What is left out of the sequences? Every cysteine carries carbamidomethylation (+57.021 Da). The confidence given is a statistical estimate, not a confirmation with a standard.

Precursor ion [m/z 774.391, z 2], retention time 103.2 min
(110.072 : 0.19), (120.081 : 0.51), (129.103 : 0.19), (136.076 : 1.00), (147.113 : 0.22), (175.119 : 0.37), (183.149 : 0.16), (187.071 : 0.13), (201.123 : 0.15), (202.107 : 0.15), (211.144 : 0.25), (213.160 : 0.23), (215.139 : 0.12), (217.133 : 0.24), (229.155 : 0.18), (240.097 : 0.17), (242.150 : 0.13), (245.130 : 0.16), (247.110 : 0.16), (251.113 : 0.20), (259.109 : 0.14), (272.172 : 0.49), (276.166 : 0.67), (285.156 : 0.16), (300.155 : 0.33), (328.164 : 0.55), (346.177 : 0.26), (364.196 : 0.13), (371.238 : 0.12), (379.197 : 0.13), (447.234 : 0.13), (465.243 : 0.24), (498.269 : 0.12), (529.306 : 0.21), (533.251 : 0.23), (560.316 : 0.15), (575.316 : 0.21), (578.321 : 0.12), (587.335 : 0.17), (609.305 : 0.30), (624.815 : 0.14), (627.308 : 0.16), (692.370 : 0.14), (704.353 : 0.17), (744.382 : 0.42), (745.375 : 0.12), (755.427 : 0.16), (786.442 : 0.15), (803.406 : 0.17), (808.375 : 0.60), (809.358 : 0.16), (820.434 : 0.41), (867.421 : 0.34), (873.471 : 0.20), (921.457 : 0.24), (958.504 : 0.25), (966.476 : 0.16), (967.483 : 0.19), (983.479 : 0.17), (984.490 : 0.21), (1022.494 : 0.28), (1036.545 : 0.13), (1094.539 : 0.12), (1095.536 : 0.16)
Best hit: (-17.03)-QGLPFTIFQGGM(+15.99)PR (98%)
PTMs: cyclisation to pyroglutamate on the N-terminus and oxidation on M12; Chemical formula: C71H106N18O19S; Calculated mass: 1546.7602 Da; Cleavages seen: 7 of 13; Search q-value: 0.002; Source protein: LLGL scribble cell polarity complex component 2 (Llgl2, Q3TJ91); Residues whose order the peaks leave open: Q1-P4, F8-Q9, G10-M12
Ion assignments: 175.119: y1+, 272.172: y2+, 533.251: y5+, 808.375: y7+, 921.457: y8+, 1022.494: y9+, 379.197: b4+, 627.308: b6+, 744.382: y7-CH4SO+, 958.504: y9-CH4SO+, 624.815: y11-H2O++, 609.305: b6-H2O+, 328.164: int PFT-H2O, 346.177: int PFT, 120.081: immonium F

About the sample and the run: Species sampled: Mus musculus. Jejunum enterocyte lysates (Triton X-100/NP40); lactose-agarose pull-down with on-bead trypsin/LysC digestion, or Gal3-His Ni-NTA pull-down, SDS-PAGE band, in-gel digestion, StageTip desalting; nanoLC-MS/MS on Q Exactive HF-X or Orbitrap Fusion. Recorded for this sample: strain: C57BL/6; material: jejunum enterocytes. Proteolysis was carried out with trypsin. Peptides were fragmented with HCD.